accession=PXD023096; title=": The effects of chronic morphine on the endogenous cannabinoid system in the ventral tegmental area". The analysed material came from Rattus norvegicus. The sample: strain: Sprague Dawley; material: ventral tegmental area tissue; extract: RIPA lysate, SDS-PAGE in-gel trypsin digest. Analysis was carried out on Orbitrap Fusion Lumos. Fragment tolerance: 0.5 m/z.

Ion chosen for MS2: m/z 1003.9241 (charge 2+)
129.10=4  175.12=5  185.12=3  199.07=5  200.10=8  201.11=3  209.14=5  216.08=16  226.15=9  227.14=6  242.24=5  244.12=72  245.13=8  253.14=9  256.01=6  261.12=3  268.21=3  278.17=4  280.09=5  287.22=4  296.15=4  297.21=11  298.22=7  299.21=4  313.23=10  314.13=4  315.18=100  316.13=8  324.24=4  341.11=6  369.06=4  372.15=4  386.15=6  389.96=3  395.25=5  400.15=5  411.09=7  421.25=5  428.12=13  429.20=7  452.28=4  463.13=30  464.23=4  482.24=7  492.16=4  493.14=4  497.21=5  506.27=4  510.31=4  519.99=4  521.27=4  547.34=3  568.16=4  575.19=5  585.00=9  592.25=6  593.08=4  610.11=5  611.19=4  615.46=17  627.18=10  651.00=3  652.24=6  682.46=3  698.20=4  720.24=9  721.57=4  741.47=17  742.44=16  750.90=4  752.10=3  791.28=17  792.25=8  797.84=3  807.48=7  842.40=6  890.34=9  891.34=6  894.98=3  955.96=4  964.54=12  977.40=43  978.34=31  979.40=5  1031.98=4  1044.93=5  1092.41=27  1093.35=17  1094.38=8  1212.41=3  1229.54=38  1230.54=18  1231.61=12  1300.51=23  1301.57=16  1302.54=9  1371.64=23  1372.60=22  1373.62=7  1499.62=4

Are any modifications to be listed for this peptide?
Yes - phosphorylation on S10.

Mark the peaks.
y(1) at 175.12; a(2) at 216.08; b(2)-H2O at 226.15; b(2) at 244.12; y(2)-NH3 at 261.12; y(2) at 278.17; a(3) at 287.22; b(3)-H2O at 297.21; b(3) at 315.18; a(4) at 400.15; b(4)-NH3 at 411.09; b(4) at 428.12; y(4) at 463.13; y(4) isotope at 464.23; y(5)-NH3 at 575.19; y(5) at 592.25; b(6)-NH3 at 610.11; b(6) at 627.18; b(7) at 698.20; y(6) at 720.24; y(14)-H3PO4²⁺ at 741.47; y(7) at 791.28; y(7) isotope at 792.25; a(8) at 807.48; y(8) at 890.34; y(8) isotope at 891.34

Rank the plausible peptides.
NEAIQAAHDS[+79.9663]VAQEGQCR [99%]

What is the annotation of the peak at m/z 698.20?
m/z 698.20 is assigned as b(7), that is, the first 7 residues (NEAIQAA), charge 1+.

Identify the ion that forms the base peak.
m/z 315.18: b(3), the first 3 residues (NEA), charge 1+.